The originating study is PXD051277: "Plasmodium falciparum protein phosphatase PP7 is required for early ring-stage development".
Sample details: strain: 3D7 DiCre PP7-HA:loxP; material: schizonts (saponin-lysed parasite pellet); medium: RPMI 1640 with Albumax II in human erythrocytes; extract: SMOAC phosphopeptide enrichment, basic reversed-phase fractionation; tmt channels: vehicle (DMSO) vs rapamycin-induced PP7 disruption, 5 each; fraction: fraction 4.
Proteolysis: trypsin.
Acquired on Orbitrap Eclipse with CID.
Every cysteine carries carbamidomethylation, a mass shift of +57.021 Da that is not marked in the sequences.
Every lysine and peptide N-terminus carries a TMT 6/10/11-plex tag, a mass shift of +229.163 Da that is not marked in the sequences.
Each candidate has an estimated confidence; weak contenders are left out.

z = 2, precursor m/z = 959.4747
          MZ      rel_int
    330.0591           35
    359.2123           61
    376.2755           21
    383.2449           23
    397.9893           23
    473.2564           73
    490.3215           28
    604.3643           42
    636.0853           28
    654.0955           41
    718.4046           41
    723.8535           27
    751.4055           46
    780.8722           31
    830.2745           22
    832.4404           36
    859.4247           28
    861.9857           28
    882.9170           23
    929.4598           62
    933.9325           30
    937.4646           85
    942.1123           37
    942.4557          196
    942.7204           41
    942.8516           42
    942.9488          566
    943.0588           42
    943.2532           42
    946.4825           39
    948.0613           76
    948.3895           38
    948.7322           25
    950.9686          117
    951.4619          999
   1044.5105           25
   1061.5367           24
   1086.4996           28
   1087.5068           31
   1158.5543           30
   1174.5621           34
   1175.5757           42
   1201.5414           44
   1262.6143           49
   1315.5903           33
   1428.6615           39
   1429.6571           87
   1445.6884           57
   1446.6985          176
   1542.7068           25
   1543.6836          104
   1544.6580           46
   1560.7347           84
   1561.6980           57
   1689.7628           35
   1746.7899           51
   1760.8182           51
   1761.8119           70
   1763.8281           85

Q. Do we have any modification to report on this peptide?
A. No, nothing to report.

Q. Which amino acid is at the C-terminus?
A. That is lysine (K).

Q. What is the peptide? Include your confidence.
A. ENPSSNNNNNNNK (firm)

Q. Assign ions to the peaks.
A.
- b1, 359.2123
- y1, 376.2755
- b2, 473.2564
- y2, 490.3215
- y3, 604.3643
- y4, 718.4046
- y5, 832.4404
- y6-NH3, 929.4598
- y6, 946.4825
- precursor-NH3++, 950.9686
- b8, 1086.4996
- b8 iso1, 1087.5068
- y8, 1174.5621
- y8 iso1, 1175.5757
- y11-NH3, 1428.6615
- y11, 1445.6884
- y12-NH3, 1542.7068

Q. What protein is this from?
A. Uncharacterized protein (PF3D7_0215400, O96233), residues 67 to 79.